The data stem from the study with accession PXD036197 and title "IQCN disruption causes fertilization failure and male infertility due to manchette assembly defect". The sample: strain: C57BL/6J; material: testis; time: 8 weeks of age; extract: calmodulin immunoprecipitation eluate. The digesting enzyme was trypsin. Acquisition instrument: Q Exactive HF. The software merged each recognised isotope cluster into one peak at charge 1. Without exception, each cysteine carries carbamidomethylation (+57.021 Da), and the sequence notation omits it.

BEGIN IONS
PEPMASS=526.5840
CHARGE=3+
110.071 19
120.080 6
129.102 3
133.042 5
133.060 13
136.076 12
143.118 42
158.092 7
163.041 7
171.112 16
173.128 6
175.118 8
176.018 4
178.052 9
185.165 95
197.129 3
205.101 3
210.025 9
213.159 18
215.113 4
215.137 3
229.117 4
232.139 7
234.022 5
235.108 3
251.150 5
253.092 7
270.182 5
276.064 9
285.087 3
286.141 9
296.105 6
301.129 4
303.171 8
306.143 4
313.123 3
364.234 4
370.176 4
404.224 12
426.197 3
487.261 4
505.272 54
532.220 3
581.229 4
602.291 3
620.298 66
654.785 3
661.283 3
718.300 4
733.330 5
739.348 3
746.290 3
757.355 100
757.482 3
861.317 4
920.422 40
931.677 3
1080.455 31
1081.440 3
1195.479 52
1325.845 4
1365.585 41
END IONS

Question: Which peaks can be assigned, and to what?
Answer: 175.12 -> y1; 232.14 -> y2; 404.22 -> y4; 505.27 -> y5; 620.30 -> y6; 757.36 -> y7; 920.42 -> y8; 1080.46 -> y9; 1195.48 -> y10; 654.79 -> y11^2+; 1365.59 -> y12; 213.16 -> b2; 270.18 -> b3; 158.09 -> y1-NH3; 215.11 -> y2-NH3; 487.26 -> y5-H2O; 602.29 -> y6-H2O; 739.35 -> y7-H2O; 370.18 -> y7-H2O^2+; 532.22 -> y9-NH3^2+; 185.17 -> a2; 143.12 -> GI-CO internal; 171.11 -> GI internal; 229.12 -> ID internal; 253.09 -> HD internal; 276.06 -> DC internal; 286.14 -> GID internal; 301.13 -> YH internal; 110.07 -> H immonium; 133.04 -> C(cam) immonium; 136.08 -> Y immonium

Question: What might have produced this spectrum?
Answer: IVGIDCYHDTTAGR (99%)

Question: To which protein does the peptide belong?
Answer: Piwi-like protein 1 (Piwil1, Q9JMB7), residues 629 to 642.

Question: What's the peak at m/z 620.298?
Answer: At m/z 620.298 the ion is y6, which denotes the last 6 residues (DTTAGR), charge 1+.

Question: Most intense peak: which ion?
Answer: The signal at m/z 757.355 corresponds to y7, namely the last 7 residues (HDTTAGR), charge 1+.